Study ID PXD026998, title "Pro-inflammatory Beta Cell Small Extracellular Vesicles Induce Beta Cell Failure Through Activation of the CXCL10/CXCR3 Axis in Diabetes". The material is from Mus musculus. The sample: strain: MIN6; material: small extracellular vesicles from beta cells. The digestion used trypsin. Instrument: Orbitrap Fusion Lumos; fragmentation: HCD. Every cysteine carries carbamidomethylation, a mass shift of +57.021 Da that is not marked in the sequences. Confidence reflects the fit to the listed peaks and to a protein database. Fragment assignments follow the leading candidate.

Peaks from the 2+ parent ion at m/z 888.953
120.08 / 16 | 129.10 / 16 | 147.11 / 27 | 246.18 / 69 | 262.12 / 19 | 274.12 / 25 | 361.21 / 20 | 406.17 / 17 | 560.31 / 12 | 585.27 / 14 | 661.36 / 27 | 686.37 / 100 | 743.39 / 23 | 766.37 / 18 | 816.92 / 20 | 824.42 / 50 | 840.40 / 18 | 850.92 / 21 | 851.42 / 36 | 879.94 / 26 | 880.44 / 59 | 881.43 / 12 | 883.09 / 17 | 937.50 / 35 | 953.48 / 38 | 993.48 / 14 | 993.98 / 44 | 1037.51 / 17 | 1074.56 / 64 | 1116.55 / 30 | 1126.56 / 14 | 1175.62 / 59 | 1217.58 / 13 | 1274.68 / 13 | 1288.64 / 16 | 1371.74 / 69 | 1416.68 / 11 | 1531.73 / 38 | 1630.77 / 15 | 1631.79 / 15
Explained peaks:
147.11 y1 +K
246.18 y2 +V
361.21 y3 +D
560.31 y5 +AQ
661.36 y6 +T
824.42 y7 +Y
937.50 y8 +I
1074.56 y9 +H
1175.62 y10 +T
1274.68 y11 +V
1371.74 y12 +P
686.37 y12++
743.39 y13++ +N
816.92 y14++ +F
406.17 b4
840.40 b8
953.48 b9 +I
1116.55 b10 +Y
1217.58 b11 +T
1288.64 b12 +A
1416.68 b13 +Q
1531.73 b14 +D
766.37 b14++
1630.77 b15 +V
129.10 y1-H2O
274.12 b3-H2O
585.27 b6-NH3
879.94 parent-H2O++
880.44 parent-NH3++
262.12 int FN
120.08 Imm-F
Potential peptides:
  GSFNPVTHIYTAQDVK (very high, 99%)
Molecular formula: C80H121N21O25; Theoretical neutral mass: 1775.8842 Da; Share of listed intensity explained: 84%; Cleavages seen: 14 of 15; Species: Mus musculus; Neutral mass: 1775.891 Da; Order taken from the database: G1-S2